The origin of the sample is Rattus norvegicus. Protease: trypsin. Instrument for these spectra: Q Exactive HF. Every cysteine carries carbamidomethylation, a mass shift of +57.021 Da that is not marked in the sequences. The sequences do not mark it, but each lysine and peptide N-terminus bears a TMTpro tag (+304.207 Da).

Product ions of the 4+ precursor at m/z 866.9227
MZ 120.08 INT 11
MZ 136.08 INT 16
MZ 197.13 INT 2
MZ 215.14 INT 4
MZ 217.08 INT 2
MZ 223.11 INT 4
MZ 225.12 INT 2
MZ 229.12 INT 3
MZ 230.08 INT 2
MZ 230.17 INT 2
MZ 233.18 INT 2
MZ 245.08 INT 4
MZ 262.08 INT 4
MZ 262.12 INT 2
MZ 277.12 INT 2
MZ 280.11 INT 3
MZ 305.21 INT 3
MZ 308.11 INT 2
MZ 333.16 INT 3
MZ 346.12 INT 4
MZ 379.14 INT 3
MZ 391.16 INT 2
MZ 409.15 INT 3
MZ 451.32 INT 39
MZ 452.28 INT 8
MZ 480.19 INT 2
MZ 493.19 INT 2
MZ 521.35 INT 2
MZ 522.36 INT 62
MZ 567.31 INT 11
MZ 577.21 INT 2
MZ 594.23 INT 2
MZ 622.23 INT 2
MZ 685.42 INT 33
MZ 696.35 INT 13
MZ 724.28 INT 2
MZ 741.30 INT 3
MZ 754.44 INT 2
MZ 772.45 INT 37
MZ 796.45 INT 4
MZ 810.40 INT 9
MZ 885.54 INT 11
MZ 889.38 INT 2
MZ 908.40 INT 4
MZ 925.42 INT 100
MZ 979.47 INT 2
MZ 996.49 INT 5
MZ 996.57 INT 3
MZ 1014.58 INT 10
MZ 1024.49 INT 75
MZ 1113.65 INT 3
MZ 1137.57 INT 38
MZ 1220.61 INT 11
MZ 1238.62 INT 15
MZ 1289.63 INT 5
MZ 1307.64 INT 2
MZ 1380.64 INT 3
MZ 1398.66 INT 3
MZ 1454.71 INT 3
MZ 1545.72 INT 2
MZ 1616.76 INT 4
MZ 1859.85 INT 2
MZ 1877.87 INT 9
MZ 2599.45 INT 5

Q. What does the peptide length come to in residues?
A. Residues: 24.

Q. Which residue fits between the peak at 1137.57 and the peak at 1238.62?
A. For a gap of 101.05, the match is threonine (T), with residue mass 101.05.

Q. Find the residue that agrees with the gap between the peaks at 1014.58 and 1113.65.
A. The two peaks differ by 99.07; this matches valine (V), residue mass 99.07.

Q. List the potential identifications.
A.
#1 FDENDVITCFANFETDEVELSYAK (confidence 99%)

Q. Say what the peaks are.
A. 120.08 [imm F]; 136.08 [imm Y]; 197.13 [internal IT-H2O]; 215.14 [internal IT]; 217.08 [internal TD]; 229.12 [internal EV]; 230.08 [internal ND]; 245.08 [internal DE]; 262.08 [internal TC]; 262.12 [internal NF]; 277.12 [internal FE]; 280.11 [internal CF-CO]; 305.21 [intact tag]; 308.11 [internal CF]; 333.16 [internal FAN]; 346.12 [internal ETD]; 379.14 [internal CFA]; 391.16 [internal NFE]; 409.15 [internal TCF]; 451.32 [y1]; 452.28 [b1]; 480.19 [internal TCFA]; 493.19 [internal CFAN]; 522.36 [y2]; 567.31 [b2]; 685.42 [y3]; 696.35 [b3]; 754.44 [y4-H2O]; 772.45 [y4]; 810.40 [b4]; 885.54 [y5]; 908.40 [b5-NH3]; 925.42 [b5]; 996.49 [a6]; 996.57 [y6-H2O]; 1014.58 [y6]; 1024.49 [b6]; 1113.65 [y7]; 1137.57 [b7]; 1220.61 [b8-H2O]; 1238.62 [b8]; 1380.64 [b9-H2O]; 1398.66 [b9]; 1545.72 [b10]; 1616.76 [b11]; 1859.85 [b13-H2O]; 1877.87 [b13]

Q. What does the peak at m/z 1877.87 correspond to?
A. m/z 1877.87 is assigned as b13, that is, the first 13 residues (FDENDVITCFANF), charge 1+.

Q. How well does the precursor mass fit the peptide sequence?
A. The m/z should be 866.9229 in theory, so the error is -0.3 ppm.